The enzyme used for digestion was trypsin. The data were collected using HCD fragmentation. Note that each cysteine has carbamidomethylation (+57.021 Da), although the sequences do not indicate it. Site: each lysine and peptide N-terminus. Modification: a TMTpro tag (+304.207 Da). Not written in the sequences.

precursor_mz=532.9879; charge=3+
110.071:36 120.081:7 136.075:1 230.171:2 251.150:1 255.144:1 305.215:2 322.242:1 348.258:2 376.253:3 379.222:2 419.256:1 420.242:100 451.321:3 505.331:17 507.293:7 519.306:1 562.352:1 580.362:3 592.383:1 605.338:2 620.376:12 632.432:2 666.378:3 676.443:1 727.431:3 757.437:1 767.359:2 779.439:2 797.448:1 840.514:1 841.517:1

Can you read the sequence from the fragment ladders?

The precursor's neutral mass is 1595.942 Da, given m/z 532.9879 and charge 3+.

y ladder as read from the C-terminus, with water plus a proton (19.018) as the base:
y1 451.321: +432.303 = K(+304.21)
y2 580.362: +129.041 = E
y3 727.431: +147.069 = F
y4 840.514: +113.083 = L/I
What remains between the final y ion and the whole peptide (MH+)? 756.44 = an unread stretch

b-ion ladder, read starting at the N-terminus, from a single proton (1.007):
b1 376.253: +375.246 = A with the terminal +304.21
b2 507.293: +131.040 = M
b3 620.376: +113.083 = L/I
b4 757.437: +137.061 = H

Matched peptide: AMLHLFEK. Calculated mass: 1595.935 Da. Telling L from I takes more than these masses.

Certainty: 0.99
Fragment ions: 451.321 y1; 580.362 y2; 727.431 y3; 840.514 y4; 376.253 b1; 507.293 b2; 620.376 b3; 757.437 b4; 379.222 b4^2; 562.352 y2-H2O; 348.258 a1; 592.383 a3; 110.071 imm. H; 120.081 imm. F; 305.215 cleaved tag